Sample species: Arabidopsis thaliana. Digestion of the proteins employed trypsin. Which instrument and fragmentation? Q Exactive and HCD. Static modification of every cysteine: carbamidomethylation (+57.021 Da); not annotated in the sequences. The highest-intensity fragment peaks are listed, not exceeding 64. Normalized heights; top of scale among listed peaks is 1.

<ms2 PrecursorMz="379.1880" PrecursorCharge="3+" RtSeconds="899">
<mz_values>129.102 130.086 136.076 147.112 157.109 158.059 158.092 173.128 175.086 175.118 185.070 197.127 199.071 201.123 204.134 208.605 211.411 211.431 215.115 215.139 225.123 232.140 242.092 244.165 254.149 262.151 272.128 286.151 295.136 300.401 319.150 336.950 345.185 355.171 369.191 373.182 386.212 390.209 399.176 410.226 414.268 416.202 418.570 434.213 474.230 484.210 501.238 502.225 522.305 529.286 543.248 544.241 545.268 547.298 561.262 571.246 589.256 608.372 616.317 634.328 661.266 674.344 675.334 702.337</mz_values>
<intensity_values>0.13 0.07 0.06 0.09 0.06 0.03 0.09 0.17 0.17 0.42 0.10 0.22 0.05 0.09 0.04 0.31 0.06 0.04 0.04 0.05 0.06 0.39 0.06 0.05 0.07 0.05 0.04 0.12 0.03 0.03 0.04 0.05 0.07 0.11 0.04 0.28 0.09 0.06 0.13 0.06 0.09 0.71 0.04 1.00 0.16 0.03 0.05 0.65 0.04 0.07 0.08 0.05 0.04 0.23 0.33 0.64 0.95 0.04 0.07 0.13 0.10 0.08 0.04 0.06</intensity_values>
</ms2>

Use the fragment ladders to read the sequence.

A neutral mass of 1134.542 Da follows from the precursor at m/z 379.1880 with charge 3+.

y series from the C-terminal end, starting value H2O + H+ (19.018):
y1 175.118: +156.100 = R
y2 232.140: +57.022 = G
y 434.213: +202.073 = perhaps A + M, or D + S (order unknown)
y 547.298: +113.085 = L/I
y 634.328: +87.030 = S
Subtract the last y ion from the whole peptide (MH+): 501.22 = an unresolved gap

The b series goes from the N-terminus, and its starting value is a proton (1.007):
b2 286.151: +285.144 = perhaps E + R, or V + W (order unknown)
b3 373.182: +87.031 = S
b4 502.225: +129.043 = E
b5 589.256: +87.031 = S
b6 702.337: +113.081 = L/I
What remains between the final b ion and the whole peptide (MH+, less water)? 415.20 = an unresolved gap

Putting the steps together: {285.144}SESL{202.073}GR. This is not a full sequence. Each L may be isoleucine.

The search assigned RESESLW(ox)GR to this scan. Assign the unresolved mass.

- RE: calculated 285.144, observed 285.144
- W(ox): calculated 202.074, observed 202.073
Whole peptide: calculated 1134.542 Da, measured 1134.542.

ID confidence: 0.90
Peak identities:
mz,ion
175.12,y1
232.14,y2
434.21,y3
547.30,y4
634.33,y5
286.15,b2
373.18,b3
502.23,b4
589.26,b5
702.34,b6
157.11,y1-H2O
158.09,y1-NH3
215.12,y2-NH3
416.20,y3-H2O
529.29,y4-H2O
616.32,y5-H2O
355.17,b3-H2O
484.21,b4-H2O
571.25,b5-H2O
345.19,a3
474.23,a4
561.26,a5
674.34,a6
173.13,internal SL-CO
201.12,internal SL